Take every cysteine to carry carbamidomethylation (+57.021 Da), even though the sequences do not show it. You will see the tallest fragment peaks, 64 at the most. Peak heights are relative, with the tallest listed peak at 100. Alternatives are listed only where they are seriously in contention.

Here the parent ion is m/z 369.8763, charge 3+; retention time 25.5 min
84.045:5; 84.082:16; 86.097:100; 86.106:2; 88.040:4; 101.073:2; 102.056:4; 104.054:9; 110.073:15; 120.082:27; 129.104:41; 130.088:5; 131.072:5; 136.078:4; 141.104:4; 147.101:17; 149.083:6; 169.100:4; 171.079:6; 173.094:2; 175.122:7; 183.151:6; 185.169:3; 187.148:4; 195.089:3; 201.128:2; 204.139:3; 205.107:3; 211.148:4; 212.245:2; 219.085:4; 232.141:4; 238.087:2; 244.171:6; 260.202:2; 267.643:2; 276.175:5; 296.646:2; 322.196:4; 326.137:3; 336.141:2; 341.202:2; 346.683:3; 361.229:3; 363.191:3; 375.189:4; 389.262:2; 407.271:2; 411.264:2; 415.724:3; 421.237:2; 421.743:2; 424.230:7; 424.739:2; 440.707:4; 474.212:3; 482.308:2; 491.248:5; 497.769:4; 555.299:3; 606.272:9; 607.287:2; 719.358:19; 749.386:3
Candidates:
  IFKIDQMGR	0.99
Mods: none | Monoisotopic mass: 1106.5906 Da | Precursor mass error: +14.8 ppm | Species: Homo sapiens | Residues the ladder does not order: none
Peak labels: y1 +R = 175.122, y2 +G = 232.141, y3 +M = 363.191, y4 +Q = 491.248, y5 +D = 606.272, y6 +I = 719.358, y7^2+ +K = 424.230, y8^2+ +F = 497.769, b3 +IFK = 389.262, y4-NH3 = 474.212, y7-NH3^2+ = 415.724, internal FK = 276.175, immonium Q-NH3 = 84.045, immonium K-NH3 = 84.082, immonium L/I = 86.097, immonium D = 88.040, immonium Q = 101.073, immonium M = 104.054, immonium F = 120.082

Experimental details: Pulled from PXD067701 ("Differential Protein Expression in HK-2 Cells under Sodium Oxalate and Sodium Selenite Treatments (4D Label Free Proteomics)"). Species sampled: Homo sapiens. The sample was digested using trypsin. Instrument: Q Exactive (fragmentation by HCD).